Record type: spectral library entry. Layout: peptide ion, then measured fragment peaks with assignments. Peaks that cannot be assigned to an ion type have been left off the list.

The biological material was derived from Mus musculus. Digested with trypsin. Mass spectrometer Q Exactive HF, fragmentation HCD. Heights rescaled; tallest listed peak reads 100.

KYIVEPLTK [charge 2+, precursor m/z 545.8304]
	129.1024 → 100.0 y1-H2O
	130.0865 → 19.6 y1-NH3
	136.0757 → 39.2 Y immonium
	147.1128 → 22.2 y1
	230.1502 → 5.3 y2-H2O
	248.1611 → 13.1 y2
	312.1908 → 6.9 int PLT
	458.2979 → 38.3 y4
	569.3311 → 6.7 y5-H2O
	686.4120 → 8.4 y6
	799.4941 → 13.6 y7
	962.5608 → 8.8 y8
Confidence: almost certain

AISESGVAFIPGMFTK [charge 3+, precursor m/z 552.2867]
	120.0810 → 100.0 F immonium
	129.1024 → 31.5 y1-H2O
	130.0865 → 8.6 y1-NH3
	143.1179 → 7.5 int VA-CO
	147.1132 → 10.6 y1
	155.0816 → 16.1 int PG
	157.1336 → 42.5 a2
	171.1129 → 5.3 int VA
	183.1130 → 4.2 int IS-H2O
	185.1286 → 17.7 b2
	201.1235 → 10.7 int IS
	217.0819 → 4.9 int SE
	221.1282 → 4.5 int FT-CO
	228.1343 → 4.2 int GVA
	244.1306 → 4.3 int SGV
	244.1656 → 7.0 a3
	248.1602 → 9.2 y2
	249.1240 → 4.5 int FT
	286.1216 → 16.2 int PGM
	340.6752 → 19.5 y6 2+
	395.2305 → 11.3 y3
	433.1895 → 7.3 int PGMF
	526.2712 → 4.5 y4
	534.2413 → 5.0 int PGMFT
	583.2927 → 11.0 y5
	644.3214 → 4.9 b7
	662.3338 → 5.8 y6-H2O
	680.3412 → 61.7 y6
	715.3653 → 4.8 b8
Confidence: almost certain

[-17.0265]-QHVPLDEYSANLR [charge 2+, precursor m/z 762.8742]
	136.0758 → 31.0 Y immonium
	175.1190 → 20.3 y1
	221.1034 → 13.8 a2
	249.0983 → 100.0 b2
	288.2037 → 17.4 y2
	320.1712 → 7.6 a3
	348.1655 → 26.9 b3
	589.2945 → 4.6 y10 2+
	723.3813 → 5.1 y6
	852.4210 → 8.5 y7
	967.4459 → 11.7 y8
	1177.5851 → 31.6 y10
Confidence: almost certain